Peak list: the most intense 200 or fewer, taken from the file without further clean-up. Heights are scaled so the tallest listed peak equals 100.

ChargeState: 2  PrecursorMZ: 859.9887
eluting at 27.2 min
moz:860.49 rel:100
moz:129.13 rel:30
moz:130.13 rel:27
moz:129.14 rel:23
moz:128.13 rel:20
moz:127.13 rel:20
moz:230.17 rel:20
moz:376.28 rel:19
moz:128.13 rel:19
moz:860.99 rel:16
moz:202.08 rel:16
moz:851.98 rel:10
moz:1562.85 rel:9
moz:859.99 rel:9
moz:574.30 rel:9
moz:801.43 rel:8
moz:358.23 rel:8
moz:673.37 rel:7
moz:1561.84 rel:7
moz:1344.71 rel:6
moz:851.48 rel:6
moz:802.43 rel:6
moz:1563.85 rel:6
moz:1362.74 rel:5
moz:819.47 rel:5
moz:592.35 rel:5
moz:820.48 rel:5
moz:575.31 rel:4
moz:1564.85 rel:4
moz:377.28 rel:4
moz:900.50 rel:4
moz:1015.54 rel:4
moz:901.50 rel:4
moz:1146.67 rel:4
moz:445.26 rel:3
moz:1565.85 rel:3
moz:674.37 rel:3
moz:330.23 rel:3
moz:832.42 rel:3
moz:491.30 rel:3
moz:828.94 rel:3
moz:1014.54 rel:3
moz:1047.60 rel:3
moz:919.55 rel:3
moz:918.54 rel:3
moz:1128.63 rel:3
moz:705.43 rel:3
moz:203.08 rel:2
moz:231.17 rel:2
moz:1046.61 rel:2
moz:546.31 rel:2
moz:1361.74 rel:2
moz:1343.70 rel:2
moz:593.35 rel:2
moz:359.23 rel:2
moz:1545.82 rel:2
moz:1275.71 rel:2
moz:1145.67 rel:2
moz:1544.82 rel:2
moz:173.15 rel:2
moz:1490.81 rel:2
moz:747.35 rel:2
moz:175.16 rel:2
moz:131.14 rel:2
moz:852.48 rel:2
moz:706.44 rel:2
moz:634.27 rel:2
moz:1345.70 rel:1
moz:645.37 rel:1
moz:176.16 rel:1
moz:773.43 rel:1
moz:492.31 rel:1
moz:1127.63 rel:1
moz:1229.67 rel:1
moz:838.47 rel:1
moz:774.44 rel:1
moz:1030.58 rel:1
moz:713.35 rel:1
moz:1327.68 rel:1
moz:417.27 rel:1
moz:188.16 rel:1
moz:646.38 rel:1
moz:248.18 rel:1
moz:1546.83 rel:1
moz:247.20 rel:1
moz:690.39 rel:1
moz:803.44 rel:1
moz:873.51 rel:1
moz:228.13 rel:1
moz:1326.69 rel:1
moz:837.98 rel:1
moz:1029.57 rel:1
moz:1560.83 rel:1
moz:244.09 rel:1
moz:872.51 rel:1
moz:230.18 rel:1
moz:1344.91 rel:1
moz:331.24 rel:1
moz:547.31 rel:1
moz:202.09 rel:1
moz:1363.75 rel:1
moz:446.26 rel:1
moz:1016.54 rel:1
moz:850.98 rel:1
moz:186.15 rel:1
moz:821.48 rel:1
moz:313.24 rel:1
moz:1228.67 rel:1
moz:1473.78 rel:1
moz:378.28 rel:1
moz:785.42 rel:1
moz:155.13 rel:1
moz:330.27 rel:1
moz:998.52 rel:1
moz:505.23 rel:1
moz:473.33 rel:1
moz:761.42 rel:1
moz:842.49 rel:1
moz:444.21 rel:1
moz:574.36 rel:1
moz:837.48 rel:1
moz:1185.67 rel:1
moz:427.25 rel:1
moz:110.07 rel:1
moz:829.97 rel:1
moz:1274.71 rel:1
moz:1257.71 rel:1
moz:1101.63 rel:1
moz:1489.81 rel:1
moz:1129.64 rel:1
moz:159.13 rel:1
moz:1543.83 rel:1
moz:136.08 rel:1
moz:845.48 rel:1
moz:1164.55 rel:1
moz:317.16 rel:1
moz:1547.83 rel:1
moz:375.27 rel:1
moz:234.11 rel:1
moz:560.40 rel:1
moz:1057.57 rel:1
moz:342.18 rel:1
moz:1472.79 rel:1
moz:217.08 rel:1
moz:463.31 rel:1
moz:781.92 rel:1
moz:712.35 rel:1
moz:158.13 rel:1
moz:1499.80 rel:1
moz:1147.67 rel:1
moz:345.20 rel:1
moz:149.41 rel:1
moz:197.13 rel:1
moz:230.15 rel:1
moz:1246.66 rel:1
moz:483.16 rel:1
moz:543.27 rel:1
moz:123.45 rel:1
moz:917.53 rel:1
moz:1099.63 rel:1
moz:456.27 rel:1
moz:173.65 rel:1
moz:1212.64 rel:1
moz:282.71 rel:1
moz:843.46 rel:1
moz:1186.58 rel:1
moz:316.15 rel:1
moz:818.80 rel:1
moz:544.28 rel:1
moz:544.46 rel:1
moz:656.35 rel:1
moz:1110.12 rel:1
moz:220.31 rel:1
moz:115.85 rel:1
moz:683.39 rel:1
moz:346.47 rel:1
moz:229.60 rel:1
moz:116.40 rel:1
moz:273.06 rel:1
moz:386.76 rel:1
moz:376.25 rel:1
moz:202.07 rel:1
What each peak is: reporter = 127.13 | reporter = 128.13 | reporter = 128.13 | reporter = 129.13 | reporter = 129.14 | reporter = 130.13 | reporter = 131.14 | internal-SE = 217.08 | internal-VQ = 228.13 | whole tag = 230.17 | whole tag M+1 = 231.17 | internal-SEV = 316.15 | a1 = 330.23 | a1 M+1 = 331.24 | b1 = 358.23 | b1 M+1 = 359.23 | y1 = 376.28 | y1 M+1 = 377.28 | y1 M+2 = 378.28 | a2 = 417.27 | b2-H2O = 427.25 | internal-SEVQ = 444.21 | b2 = 445.26 | b2 M+1 = 446.26 | y2 = 491.30 | y2 M+1 = 492.31 | a3 = 546.31 | a3 M+1 = 547.31 | b3 = 574.30 | b3 M+1 = 575.31 | y3 = 592.35 | y3 M+1 = 593.35 | a4 = 645.37 | a4 M+1 = 646.38 | b4-NH3 = 656.35 | b4 = 673.37 | b4 M+1 = 674.37 | y4 = 705.43 | y4 M+1 = 706.44 | a5 = 773.43 | a5 M+1 = 774.44 | b5 = 801.43 | b5 M+1 = 802.43 | y5 = 819.47 | y5 M+1 = 820.48 | y5 M+2 = 821.48 | prec-H2O++ = 850.98 | prec-NH3++ = 851.48 | prec++ = 859.99 | a6 = 872.51 | b6 = 900.50 | b6 M+1 = 901.50 | y6 = 918.54 | y6 M+1 = 919.55 | b7 = 1014.54 | b7 M+1 = 1015.54 | b7 M+2 = 1016.54 | y7-NH3 = 1029.57 | y7 = 1046.61 | y7 M+1 = 1047.60 | a8 = 1099.63 | b8 = 1127.63 | y8 = 1145.67 | b9 = 1228.67 | y9 = 1274.71 | b10 = 1343.70 | y10-NH3 = 1344.71 | y10 = 1361.74
Possible sequences:
- (+229.16)-QSEVQVNLTDK(+229.16) 0.99
Mods: a TMT 6/10/11-plex tag on the N-terminus and a TMT 6/10/11-plex tag on K11
Monoisotopic mass: 1717.9616 Da
Error: +0.7 ppm
Explained intensity: 57%
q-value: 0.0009
Neutral mass: 1717.963 Da
Peptide ends: one end was not made by the enzyme
Order not shown by the fragments: none

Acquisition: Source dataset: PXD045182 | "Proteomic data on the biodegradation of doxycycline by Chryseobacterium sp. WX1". Taxonomy: Chryseobacterium sp. P567. Sample conditions: strain: WX1; material: cells; time: 24 h; medium: doxycycline degradation medium. Proteolysis: trypsin. MS2 spectra: HCD, acquired on Orbitrap Exploris 480.